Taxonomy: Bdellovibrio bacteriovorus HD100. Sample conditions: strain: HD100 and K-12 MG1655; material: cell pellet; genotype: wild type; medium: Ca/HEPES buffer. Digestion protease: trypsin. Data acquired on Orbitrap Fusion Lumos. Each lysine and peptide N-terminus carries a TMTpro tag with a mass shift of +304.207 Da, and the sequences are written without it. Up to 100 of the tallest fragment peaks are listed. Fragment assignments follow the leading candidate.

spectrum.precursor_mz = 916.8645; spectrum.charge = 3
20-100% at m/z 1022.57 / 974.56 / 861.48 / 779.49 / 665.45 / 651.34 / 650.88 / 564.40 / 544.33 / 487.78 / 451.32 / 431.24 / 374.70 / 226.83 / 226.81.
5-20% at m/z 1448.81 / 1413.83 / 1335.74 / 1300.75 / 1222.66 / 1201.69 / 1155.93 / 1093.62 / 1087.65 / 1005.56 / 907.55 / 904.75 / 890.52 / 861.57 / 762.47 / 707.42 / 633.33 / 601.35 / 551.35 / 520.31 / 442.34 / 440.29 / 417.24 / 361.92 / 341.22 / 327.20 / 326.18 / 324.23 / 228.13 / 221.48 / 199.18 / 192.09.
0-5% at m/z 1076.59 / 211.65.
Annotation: 451.32 -> y1 +K; 564.40 -> y2 +L; 665.45 -> y3 +T; 779.49 -> y4 +N; 907.55 -> y5 +Q; 1022.57 -> y6 +D; 1093.62 -> y7 +A; 1222.66 -> y8 +E; 1335.74 -> y9 +L; 1448.81 -> y10 +L; 520.31 -> b2 +NT; 651.34 -> b3 +M; 861.48 -> b5 +PI; 974.56 -> b6 +L; 1087.65 -> b7 +I; 1201.69 -> b8 +N; 1300.75 -> b9 +V; 1413.83 -> b10 +L; 324.23 -> y3-H2O^2; 762.47 -> y4-NH3; 890.52 -> y5-NH3; 1005.56 -> y6-NH3; 1076.59 -> y7-NH3; 633.33 -> b3-H2O; 228.13 -> int. IN; 327.20 -> int. INV; 341.22 -> int. LIN; 440.29 -> int. LINV; 551.35 -> int. PILIN
Candidates, best first:
#1 NTMPILINVLLEADQNTLK - 99%
Mods: only the fixed ones
Theoretical neutral mass: 2747.5752 Da
Precursor error: -1.3 ppm
Matched intensity: 53%
Bond coverage: 16 of 18
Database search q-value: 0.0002
Species: Bdellovibrio bacteriovorus
Neutral mass: 2747.572 Da